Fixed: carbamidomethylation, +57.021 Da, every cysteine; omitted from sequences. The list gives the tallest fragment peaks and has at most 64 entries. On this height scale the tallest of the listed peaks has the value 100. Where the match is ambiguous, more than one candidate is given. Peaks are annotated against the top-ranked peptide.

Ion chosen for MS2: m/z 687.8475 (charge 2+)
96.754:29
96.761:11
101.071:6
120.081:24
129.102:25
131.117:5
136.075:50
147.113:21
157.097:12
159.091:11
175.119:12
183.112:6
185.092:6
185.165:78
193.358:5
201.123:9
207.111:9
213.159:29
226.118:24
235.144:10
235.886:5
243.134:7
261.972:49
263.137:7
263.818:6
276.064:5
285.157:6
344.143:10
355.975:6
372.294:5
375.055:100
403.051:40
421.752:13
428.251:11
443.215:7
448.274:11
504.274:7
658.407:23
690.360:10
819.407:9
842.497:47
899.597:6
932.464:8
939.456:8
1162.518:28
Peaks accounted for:
ion	m/z
y1	175.119
y4	504.274
y5	690.360
y6	819.407
y9	1162.518
b2	213.159
b4	443.215
a2	185.165
int. IDD	344.143
imm W	159.091
Putative peptide: VIDDIEWSIER
Match confidence: 99%
Other contenders: none found
Intensity explained: 25%
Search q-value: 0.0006
Protein match: Uncharacterized protein (TRIADDRAFT_60324, B3S7W9)

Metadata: The specimen is from Trichoplax sp. H2. Sample details: material: whole animals. The protease used was trypsin. Spectra were acquired by HCD fragmentation; the instrument was Q Exactive.